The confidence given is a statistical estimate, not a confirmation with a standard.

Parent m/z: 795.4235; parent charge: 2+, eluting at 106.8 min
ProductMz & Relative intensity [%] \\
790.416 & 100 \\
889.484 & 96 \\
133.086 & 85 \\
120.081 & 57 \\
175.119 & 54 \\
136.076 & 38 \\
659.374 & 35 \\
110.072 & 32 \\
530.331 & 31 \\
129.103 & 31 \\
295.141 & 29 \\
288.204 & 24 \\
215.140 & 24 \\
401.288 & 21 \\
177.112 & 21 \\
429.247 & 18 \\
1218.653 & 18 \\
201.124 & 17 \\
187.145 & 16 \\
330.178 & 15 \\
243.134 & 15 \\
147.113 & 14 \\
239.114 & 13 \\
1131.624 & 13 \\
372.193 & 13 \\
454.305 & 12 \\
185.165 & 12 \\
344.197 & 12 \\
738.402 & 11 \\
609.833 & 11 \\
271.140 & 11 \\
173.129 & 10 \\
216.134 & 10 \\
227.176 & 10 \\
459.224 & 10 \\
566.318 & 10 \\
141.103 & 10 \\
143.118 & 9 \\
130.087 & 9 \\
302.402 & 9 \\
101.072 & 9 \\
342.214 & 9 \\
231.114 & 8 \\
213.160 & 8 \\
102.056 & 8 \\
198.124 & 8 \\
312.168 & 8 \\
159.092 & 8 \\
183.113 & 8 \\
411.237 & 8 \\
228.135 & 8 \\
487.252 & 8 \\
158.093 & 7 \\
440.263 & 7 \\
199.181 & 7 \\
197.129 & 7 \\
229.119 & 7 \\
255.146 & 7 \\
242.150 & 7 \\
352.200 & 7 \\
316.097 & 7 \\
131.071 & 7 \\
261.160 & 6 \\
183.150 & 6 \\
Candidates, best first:
- [Gln->pyro-Glu]-QFISK[GG]VMEELLR: very high
PTMs: cyclisation to pyroglutamate on the N-terminus and a diglycine remnant of ubiquitin on K5
Calculated monoisotopic mass: 1588.8283 Da
Explained intensity: 59%
Protein: Maestro heat-like repeat-containing protein family member 1 (MROH1, Q8NDA8)
Location: 120-131
Species: Homo sapiens
Neutral mass: 1588.832 Da
Order not fixed by the main ion series: Q1-I3
Peak labels: Imm-Q at 101.07, Imm-E at 102.06, Imm-F at 120.08, y(1)-NH3 at 158.09, IS-CO internal at 173.13, y(1) at 175.12, IS-H2O internal at 183.11, LL-CO internal at 199.18, IS internal at 201.12, EL-CO internal at 215.14, LL internal at 227.18, a(2) at 231.11, EL internal at 243.13, FI internal at 261.16, y(2) at 288.20, SK[GG]-H2O internal at 312.17, SK[GG] internal at 330.18, K[GG]V internal at 342.21, a(3) at 344.20, b(3) at 372.19, y(3) at 401.29, SK[GG]V-H2O internal at 411.24, SK[GG]V internal at 429.25, b(4) at 459.22, y(4) at 530.33, y(8)²⁺ at 566.32, y(9)²⁺ at 609.83, y(5) at 659.37, y(6) at 790.42, y(7) at 889.48, y(8) at 1131.62, y(9) at 1218.65

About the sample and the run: Material from Homo sapiens was analysed. Recorded for this sample: strain: U2OS; material: cells; treatment: MG132 (proteasome inhibitor); dose: 10 µM; time: 4 h; medium: DMEM with 10% fetal bovine serum; extract: diGly (K-ε-GG) antibody enrichment; fraction: pool P2. Enzyme: trypsin. Instrument used: Q Exactive. Fragmentation used: HCD.